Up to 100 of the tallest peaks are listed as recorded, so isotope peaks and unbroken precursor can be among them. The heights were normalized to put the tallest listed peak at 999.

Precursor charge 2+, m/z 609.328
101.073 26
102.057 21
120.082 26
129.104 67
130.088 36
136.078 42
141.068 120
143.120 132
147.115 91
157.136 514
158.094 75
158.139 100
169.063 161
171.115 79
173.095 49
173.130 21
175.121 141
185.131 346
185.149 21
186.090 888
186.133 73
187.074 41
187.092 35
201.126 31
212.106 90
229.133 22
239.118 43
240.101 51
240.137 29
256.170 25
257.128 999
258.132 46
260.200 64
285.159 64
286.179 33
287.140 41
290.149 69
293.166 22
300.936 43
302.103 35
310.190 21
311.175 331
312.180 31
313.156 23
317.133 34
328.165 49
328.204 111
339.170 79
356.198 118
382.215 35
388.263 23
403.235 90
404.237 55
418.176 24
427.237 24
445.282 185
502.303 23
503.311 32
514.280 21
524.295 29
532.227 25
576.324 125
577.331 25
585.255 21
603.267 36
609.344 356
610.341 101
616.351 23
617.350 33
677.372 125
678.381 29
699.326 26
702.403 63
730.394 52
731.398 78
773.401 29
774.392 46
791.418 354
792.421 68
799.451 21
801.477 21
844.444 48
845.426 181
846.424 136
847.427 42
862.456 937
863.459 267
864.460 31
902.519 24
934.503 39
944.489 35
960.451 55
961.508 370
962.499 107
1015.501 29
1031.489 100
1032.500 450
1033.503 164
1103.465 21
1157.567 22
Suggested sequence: ANAVANTMGQIK
Probability: 0.99
PTMs: none; Monoisotopic mass: 1216.6234 Da; Matched intensity: 55%; Bond coverage: 10 of 11; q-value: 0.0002; Neutral mass: 1216.641 Da
Ions assigned:
mz,ion
101.073,imm(Q)
129.104,y(1)-18
130.088,y(1)-17
143.120,internal-AV-28
147.115,y(1)
158.094,a(2)
169.063,b(2)-17
171.115,internal-AV
186.090,b(2)
187.092,b(2) iso1
229.133,a(3)
239.118,b(3)-18
240.101,b(3)-17
257.128,b(3)
258.132,b(3) iso1
260.200,y(2)
285.159,internal-NAV
287.140,internal-ANT
317.133,internal-MGQ
328.204,a(4)
339.170,b(4)-17
356.198,b(4)
388.263,y(3)
427.237,b(5)
445.282,y(4)
576.324,y(5)
577.331,y(5) iso1
677.372,y(6)
678.381,y(6) iso1
773.401,y(7)-18
774.392,y(7)-17
791.418,y(7)
792.421,y(7) iso1
844.444,y(8)-18
845.426,y(8)-17
846.424,y(8)-17 iso1
847.427,y(8)-17 iso2
862.456,y(8)
863.459,y(8) iso1
864.460,y(8) iso2
Likely interfering peptide: ALADDNNVLDR, 2+, precursor 608.31. Ions: y(1) 175.121, b(2) 185.131, b(3) 256.170, y(2) 290.149, y(3) 403.235, y(4) 502.303, y(5) 616.351, y(6) 730.394, y(8) 960.451, y(9) 1031.489

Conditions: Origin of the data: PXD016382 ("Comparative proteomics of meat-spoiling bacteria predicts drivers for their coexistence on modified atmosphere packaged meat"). Proteolysis: trypsin. Instrument and fragmentation method: Q Exactive HF-X, HCD.